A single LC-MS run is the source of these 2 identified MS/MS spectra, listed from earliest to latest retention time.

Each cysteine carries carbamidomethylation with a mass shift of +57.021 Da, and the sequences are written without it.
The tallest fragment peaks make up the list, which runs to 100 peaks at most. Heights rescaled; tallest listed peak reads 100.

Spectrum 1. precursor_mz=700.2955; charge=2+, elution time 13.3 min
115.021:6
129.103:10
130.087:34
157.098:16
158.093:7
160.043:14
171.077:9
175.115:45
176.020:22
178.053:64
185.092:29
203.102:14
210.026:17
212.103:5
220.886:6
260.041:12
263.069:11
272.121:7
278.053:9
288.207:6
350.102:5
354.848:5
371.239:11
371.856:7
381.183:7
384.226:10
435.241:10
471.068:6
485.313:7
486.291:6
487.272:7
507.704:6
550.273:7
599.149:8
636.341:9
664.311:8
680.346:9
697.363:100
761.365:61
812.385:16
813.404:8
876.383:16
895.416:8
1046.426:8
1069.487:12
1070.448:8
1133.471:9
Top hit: TTSSM[+15.9949]DPNDM[+15.9949]LR - almost certain, 99%
Calculated mass: 1398.5755 Da
Intensity explained: 40%
Peak labels: {"y(2)": 288.207, "y(3)": 435.241, "y(4)": 550.273, "y(5)": 664.311, "y(6)": 761.365, "y(6)^2": 381.183, "y(7)": 876.383, "b(2)": 203.102, "y(1)-NH3": 158.093, "y(3)-CH4SO": 371.239, "y(6)-CH4SO": 697.363, "b(2)-H2O": 185.092, "b(3)-H2O": 272.121, "internal SM[+15.9949]D": 350.102}

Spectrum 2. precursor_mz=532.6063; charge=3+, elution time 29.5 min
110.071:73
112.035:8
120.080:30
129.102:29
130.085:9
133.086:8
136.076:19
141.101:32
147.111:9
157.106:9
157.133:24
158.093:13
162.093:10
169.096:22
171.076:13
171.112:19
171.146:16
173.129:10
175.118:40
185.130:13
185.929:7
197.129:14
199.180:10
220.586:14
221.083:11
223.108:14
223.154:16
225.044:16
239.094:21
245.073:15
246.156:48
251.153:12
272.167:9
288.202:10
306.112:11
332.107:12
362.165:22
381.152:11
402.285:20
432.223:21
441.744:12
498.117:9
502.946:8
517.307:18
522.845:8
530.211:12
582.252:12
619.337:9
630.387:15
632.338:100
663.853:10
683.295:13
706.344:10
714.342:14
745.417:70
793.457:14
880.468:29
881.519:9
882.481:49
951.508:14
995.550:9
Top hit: APTSDEIHITVGEAR - almost certain, 99%
Calculated mass: 1594.7951 Da
Intensity explained: 45%
Peak labels: {"y(1)": 175.118, "y(2)": 246.156, "y(4)": 432.223, "y(6)": 632.338, "y(7)": 745.417, "y(8)": 882.481, "y(8)^2": 441.744, "y(9)": 995.550, "b(2)": 169.096, "b(7)": 714.342, "y(1)-NH3": 158.093, "a(2)": 141.101, "internal SDE": 332.107, "internal PTSDE": 530.211, "immonium H": 110.071}

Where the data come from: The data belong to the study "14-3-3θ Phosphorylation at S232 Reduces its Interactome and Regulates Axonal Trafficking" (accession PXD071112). The analysed material came from Mus musculus. Experimental condition: material: cerebral cortex; genotype: 14-3-3θ S232D knock-in; sex: male; time: 3 months of age; extract: anti-14-3-3θ immunoprecipitation. The proteins underwent trypsin digestion. Peptides were fragmented with HCD and the spectra were recorded on LTQ Orbitrap Velos.